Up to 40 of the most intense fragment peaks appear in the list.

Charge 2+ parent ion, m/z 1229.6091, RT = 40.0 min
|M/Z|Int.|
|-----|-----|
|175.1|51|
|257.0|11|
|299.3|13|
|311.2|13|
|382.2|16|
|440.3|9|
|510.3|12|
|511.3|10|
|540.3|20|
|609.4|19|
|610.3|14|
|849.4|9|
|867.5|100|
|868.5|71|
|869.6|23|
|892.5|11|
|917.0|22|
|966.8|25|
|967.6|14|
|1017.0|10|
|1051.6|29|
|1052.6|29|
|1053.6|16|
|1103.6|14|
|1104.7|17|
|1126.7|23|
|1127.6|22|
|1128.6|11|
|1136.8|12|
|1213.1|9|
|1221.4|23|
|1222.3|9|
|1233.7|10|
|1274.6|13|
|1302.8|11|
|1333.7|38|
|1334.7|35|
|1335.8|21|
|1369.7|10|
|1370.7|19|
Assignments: 175.1 (y1), 299.3 (b3), 510.3 (b6-H2O), 540.3 (y4), 609.4 (b7-H2O), 849.4 (y7-H2O), 867.5 (y7), 868.5 (y7 iso1), 966.8 (y8), 1103.6 (y9), 1369.7 (y11)
Rank 1: VAQGATVVTFDHEHVPTEHLDR [0.90]
Modifications: none | Chemical formula: C107H164N32O35 | Calculated mass: 2457.2037 Da | Share of listed intensity explained: 41% | Protein: N5-carboxyaminoimidazole ribonucleotide synthase (purK, I7FHE6) | Measured neutral mass: 2457.204 Da | Residues the ladder does not order: V1-Q3, G4-D11, H12-E13, P16-E18, H19-D21

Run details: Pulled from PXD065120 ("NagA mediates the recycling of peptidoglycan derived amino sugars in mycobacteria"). Taxon: Mycolicibacterium smegmatis. Peptides were produced with trypsin as the protease. Measurements were performed with Orbitrap Fusion as the instrument. Expect fragment mass errors of up to 0.5 m/z.